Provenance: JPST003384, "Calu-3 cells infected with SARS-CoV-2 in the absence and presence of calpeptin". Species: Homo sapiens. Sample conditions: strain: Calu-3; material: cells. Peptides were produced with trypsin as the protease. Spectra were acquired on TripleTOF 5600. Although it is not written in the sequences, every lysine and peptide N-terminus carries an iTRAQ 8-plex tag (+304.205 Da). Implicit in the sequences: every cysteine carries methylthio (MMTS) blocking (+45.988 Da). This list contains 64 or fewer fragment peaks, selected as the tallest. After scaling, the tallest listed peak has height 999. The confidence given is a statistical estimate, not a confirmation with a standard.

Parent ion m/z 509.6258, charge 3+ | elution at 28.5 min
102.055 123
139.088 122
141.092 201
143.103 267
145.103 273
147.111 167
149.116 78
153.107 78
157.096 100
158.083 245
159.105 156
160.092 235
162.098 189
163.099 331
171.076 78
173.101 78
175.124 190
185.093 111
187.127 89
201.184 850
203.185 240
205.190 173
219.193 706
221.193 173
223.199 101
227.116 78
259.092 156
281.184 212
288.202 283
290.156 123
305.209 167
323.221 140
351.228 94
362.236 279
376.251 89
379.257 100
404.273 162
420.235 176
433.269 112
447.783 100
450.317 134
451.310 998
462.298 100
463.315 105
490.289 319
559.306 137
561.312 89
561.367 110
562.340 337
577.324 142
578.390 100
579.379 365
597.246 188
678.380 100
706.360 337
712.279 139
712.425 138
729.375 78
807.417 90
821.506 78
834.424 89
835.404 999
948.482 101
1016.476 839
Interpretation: GQSEEIQK
Estimated probability: 0.99
Calculated monoisotopic mass: 1525.8561 Da; Error: -0.4 ppm; From protein: Large ribosomal subunit protein eL24 (RPL24, P83731); Position in protein: 62-69; Organism: Homo sapiens; Residues the ladder does not order: none
Ions assigned:
835.404: b5
451.310: y1
579.379: y2
562.340: y2-NH3
706.360: b4
490.289: b2
362.236: b1
305.209: intact tag
577.324: b3
559.306: b3-H2O
102.055: imm E
561.367: y2-H2O
948.482: b6
462.298: a2
821.506: y4